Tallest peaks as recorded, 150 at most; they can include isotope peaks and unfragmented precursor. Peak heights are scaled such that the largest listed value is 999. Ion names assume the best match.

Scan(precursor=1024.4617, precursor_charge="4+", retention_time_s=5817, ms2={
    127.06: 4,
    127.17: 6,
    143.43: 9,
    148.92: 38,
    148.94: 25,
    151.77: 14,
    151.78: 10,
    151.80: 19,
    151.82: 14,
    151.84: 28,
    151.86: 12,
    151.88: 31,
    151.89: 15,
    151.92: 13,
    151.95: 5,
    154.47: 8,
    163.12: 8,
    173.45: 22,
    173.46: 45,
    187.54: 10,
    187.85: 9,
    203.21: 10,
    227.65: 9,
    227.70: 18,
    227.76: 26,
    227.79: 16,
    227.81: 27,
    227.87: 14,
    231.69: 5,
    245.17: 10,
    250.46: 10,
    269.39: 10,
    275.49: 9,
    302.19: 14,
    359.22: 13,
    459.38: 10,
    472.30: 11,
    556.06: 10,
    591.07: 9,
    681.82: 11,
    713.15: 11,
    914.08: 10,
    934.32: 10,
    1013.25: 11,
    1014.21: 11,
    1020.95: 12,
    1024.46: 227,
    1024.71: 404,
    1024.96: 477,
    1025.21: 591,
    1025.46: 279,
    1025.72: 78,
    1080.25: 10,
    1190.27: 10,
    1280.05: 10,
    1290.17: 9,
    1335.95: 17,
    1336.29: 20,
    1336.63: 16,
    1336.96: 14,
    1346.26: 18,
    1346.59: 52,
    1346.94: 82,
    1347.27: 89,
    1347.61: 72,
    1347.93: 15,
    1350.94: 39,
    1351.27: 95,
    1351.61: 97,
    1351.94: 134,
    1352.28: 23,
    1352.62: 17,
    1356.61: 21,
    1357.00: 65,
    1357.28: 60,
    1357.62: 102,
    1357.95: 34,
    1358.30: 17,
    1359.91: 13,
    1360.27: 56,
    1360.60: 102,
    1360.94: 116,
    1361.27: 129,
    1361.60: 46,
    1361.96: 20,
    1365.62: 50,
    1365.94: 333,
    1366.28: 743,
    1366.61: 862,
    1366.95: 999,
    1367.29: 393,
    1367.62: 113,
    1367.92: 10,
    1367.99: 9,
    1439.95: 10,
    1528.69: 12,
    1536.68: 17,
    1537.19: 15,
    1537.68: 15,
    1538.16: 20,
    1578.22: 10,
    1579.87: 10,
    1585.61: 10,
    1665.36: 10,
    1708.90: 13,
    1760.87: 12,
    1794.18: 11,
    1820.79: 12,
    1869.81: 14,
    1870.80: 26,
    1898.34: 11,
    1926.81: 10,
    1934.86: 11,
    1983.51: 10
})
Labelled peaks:
- c2, 245.17
- c3, 302.19
- z3, 359.22
- c5, 472.30
- precursor(4+), 1024.46
- precursor(4+) iso1, 1024.71
- precursor(4+) iso2, 1024.96
- precursor(4+) iso3, 1025.21
- precursor(3+), 1365.62
Candidate sequences:
1. RAGLGDGAPPGSYGNYGYANTGYNAC[Carbamidomethyl]EEENDRLTESLR - weak

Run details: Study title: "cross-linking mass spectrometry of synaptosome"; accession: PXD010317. Source species: Mus musculus. Protease: trypsin. Fragment spectra were generated by ETD and measured on LTQ Orbitrap Elite.